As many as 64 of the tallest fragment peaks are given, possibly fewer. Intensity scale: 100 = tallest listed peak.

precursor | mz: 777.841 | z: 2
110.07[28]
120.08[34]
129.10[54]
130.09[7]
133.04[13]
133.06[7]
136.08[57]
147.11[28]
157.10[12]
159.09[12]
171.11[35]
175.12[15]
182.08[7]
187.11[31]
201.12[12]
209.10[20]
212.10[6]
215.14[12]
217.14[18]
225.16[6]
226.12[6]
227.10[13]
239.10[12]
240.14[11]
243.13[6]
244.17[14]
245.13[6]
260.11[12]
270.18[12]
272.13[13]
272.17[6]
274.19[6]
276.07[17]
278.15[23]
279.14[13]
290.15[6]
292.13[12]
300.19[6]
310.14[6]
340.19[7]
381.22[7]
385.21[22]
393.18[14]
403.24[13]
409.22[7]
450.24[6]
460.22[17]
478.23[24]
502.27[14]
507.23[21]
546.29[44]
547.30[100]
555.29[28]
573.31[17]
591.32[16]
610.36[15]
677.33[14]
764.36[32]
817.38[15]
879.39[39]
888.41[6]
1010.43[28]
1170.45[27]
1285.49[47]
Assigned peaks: 147.11 y1 +K, 278.15 y2 +M, 393.18 y3 +D, 507.23 y4 +N, 677.33 y6 +GI, 764.36 y7 +S, 879.39 y8 +D, 1010.43 y9 +M, 1285.49 y11 +DC[Carbamidomethyl], 171.11 b2 +LG, 270.18 b3 +V, 385.21 b4 +D, 129.10 y1-H2O, 130.09 y1-NH3, 272.13 int GVD, 133.04 imm(C(cam))
Interpretation: LGVDC[Carbamidomethyl]MDSGINDMK (confident)
Modified residues: carbamidomethylation on C5; Formula: C61H103N17O24S3; Monoisotopic mass: 1553.6524 Da; Intensity explained: 34%; Bonds covered: 11 of 13; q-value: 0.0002; Precursor neutral mass: 1553.667 Da; Order taken from the database: L1-G2, G9-I10

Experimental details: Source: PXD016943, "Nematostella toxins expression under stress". Organism(s): Nematostella vectensis. The digestion used trypsin. Setup: Q Exactive, HCD.